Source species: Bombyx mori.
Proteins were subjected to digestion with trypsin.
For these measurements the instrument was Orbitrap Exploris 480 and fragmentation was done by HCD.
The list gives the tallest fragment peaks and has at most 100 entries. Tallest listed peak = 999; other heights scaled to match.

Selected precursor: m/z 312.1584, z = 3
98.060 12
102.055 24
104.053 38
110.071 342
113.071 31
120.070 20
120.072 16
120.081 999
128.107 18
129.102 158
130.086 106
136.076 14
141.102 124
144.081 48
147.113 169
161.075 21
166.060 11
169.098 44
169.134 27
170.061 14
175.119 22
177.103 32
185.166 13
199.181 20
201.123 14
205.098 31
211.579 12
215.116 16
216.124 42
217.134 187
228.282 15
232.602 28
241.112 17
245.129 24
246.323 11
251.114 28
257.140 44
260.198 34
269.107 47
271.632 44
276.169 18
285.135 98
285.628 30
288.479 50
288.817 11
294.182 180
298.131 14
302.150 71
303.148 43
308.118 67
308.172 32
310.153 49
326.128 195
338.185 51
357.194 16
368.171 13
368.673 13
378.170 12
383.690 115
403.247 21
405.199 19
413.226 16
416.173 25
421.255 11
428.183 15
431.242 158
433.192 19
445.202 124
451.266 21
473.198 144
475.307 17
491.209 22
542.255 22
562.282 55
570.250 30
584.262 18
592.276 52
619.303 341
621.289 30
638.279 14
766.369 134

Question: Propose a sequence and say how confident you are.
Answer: APFGMHFK [99%]

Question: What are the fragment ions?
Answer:
y(1): 147.113
y(2): 294.182
y(3): 431.242
y(3)^2+: 216.124
y(4): 562.282
y(5): 619.303
y(5)^2+: 310.153
y(6): 766.369
y(6)^2+: 383.690
y(7)^3+: 288.479
b(2): 169.098
y(1)-H2O: 129.102
y(1)-NH3: 130.086
y(2)-H2O: 276.169
a(2): 141.102
int. FG-CO: 177.103
int. FG: 205.098
int. PF-CO: 217.134
int. MH-CO: 241.112
int. PF: 245.129
int. HF-CO: 257.140
int. MH: 269.107
int. HF: 285.135
int. PFG: 302.150
int. GMH: 326.128
int. MHF: 416.173
int. PFGM: 433.192
int. FGMH: 473.198
int. PFGMH: 570.250
imm(M): 104.053
imm(H): 110.071
imm(F): 120.081